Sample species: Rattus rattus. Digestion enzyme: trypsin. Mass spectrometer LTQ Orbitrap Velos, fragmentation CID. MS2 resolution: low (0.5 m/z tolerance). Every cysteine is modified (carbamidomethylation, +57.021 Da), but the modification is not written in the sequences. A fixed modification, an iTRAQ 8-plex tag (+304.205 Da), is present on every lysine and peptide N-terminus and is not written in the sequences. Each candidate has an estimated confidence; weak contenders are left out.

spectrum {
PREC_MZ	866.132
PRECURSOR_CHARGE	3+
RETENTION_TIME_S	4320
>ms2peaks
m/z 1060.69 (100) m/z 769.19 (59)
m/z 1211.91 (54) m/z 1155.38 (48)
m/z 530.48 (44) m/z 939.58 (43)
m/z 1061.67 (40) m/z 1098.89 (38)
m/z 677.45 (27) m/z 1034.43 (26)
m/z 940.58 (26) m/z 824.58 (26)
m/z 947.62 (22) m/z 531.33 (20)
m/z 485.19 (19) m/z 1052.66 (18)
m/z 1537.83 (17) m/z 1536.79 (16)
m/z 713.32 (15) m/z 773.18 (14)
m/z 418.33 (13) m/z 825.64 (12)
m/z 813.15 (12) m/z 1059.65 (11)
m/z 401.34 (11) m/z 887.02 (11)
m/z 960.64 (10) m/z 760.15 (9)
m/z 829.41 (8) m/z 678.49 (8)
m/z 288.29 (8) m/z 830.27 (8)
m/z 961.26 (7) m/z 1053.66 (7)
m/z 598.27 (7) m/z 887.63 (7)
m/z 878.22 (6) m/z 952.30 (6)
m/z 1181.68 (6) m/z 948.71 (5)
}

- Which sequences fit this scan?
  ILTNSNLPEEELDFFEILR
Conf.: 99%

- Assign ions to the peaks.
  {"y2+": 288.29, "y3+": 401.34, "b1+": 418.33, "y4+": 530.48, "y4+ isotope": 531.33, "y5+": 677.45, "y5+ isotope": 678.49, "y12-H2O++": 760.15, "y12++": 769.19, "b11++": 773.18, "y6+": 824.58, "b12++": 829.41, "b13-H2O++": 878.22, "b13++": 887.02, "y7+": 939.58, "y7+ isotope": 940.58, "b6+": 947.62, "b6+ isotope": 948.71, "b14++": 960.64, "b15++": 1034.43, "y8+": 1052.66, "y8+ isotope": 1053.66, "b7+": 1060.69, "b7+ isotope": 1061.67, "b16++": 1098.89, "b17++": 1155.38, "y9+": 1181.68, "b18++": 1211.91, "y12+": 1536.79, "y12+ isotope": 1537.83}

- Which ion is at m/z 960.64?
  The peak at m/z 960.64 belongs to b14++, i.e. the first 14 residues (ILTNSNLPEEELDF), charge 2+.

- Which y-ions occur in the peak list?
  y2, y3, y4, y5, y6, y7, y8, y9 and y12.

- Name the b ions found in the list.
  b1, b6, b7, b11, b12, b13, b14, b15, b16, b17 and b18.